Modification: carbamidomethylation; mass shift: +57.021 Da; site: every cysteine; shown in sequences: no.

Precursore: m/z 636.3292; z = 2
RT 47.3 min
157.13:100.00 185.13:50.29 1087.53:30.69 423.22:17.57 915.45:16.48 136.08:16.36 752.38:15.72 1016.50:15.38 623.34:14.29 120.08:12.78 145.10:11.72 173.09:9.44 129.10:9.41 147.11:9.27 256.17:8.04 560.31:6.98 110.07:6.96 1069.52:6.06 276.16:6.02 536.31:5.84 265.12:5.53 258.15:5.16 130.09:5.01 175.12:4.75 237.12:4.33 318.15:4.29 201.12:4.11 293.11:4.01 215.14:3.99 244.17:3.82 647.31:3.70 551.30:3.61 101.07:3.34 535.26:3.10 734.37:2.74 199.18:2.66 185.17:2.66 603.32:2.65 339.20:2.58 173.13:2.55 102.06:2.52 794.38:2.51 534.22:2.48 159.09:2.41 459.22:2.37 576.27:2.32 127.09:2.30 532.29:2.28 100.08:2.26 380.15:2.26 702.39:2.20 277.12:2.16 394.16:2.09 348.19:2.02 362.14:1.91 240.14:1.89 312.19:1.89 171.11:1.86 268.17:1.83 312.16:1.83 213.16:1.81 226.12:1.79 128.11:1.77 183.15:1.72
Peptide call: AIATYESLFEK, high, 99%
Modifications: none
Theoretical neutral mass: 1270.6445 Da
Explained intensity: 82%
Backbone bonds with an ion: 9 of 10
Organism: Gibberella zeae
Measured neutral mass: 1270.644 Da
Labelled peaks:
102.06  immonium E
120.08  immonium F
129.10  y1-H2O
130.09  y1-NH3
136.08  immonium Y
145.10  int(AT-CO)
147.11  y1
157.13  a2
173.09  int(AT)
173.13  int(SL-CO)
185.13  b2
201.12  int(SL)
237.12  int(TY-CO)
256.17  b3
258.15  y2-H2O
265.12  int(TY)
276.16  y2
277.12  int(FE)
293.11  int(YE)
339.20  b4-H2O
348.19  int(SLF)
362.14  int(YES-H2O)
380.15  int(YES)
394.16  int(TYE)
423.22  y3
535.26  y9-H2O++
536.31  y4
623.34  y5
734.37  y6-H2O
752.38  y6
915.45  y7
1016.50  y8
1069.52  y9-H2O
1087.53  y9

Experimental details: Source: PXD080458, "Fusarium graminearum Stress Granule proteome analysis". Species: Fusarium graminearum. The sample: extract: stress granule-enriched fraction. The peptides come from proteins digested with trypsin. The measurements were made on Q Exactive.